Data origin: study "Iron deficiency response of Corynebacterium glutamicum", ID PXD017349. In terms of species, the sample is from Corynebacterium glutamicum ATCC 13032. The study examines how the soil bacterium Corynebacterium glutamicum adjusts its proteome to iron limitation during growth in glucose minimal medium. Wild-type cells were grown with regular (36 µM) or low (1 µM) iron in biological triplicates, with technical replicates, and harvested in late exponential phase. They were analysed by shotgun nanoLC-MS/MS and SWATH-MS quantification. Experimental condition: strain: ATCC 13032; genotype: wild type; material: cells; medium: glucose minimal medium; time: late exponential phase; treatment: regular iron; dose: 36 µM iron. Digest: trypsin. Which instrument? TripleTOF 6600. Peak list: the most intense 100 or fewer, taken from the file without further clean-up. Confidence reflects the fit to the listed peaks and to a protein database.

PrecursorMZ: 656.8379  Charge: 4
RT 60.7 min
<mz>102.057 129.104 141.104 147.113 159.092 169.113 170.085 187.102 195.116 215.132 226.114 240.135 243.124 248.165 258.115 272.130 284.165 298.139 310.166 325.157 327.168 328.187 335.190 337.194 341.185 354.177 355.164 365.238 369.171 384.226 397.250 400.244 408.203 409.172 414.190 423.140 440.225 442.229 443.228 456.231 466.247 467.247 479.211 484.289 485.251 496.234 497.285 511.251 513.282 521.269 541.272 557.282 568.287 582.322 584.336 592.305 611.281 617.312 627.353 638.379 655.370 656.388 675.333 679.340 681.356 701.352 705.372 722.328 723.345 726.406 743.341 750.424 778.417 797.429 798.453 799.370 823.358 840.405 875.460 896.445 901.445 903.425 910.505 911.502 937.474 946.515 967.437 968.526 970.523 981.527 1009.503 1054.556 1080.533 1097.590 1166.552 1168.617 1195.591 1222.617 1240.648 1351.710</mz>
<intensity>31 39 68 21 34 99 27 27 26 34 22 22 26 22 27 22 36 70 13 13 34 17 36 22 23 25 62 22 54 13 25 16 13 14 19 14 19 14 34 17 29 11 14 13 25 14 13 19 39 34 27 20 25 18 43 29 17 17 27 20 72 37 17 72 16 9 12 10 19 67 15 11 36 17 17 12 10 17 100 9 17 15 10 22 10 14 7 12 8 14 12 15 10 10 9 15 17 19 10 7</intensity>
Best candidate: KQDVLAAANGEAAPAEAAAPVSAWSTK
How sure: 0.99
Mods: none
Molecular formula: C114H182N32O39
Calculated mass: 2623.3242 Da
Precursor mass error: -0.6 ppm
Share of listed intensity explained: 34%
Bond coverage: 15 of 26
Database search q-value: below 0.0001
Protein's organism: Corynebacterium glutamicum
Ions assigned:
ion	m/z
y8	875.460
y6	679.340
PAE internal	298.139
b7	726.406
b3-17	355.164
b5	584.336
b5-17^2	284.165
y7	778.417
y3	335.190
y4	521.269
y3-18^2	159.092
y5	592.305
b3-18	354.177
b9	911.502
b2-17	240.135
y2	248.165
y1	147.113
PAEAAA internal	511.251
b13-17	1222.617
b6^2	328.187
b12	1168.617
y9	946.515
b10	968.526
b11-17	1080.533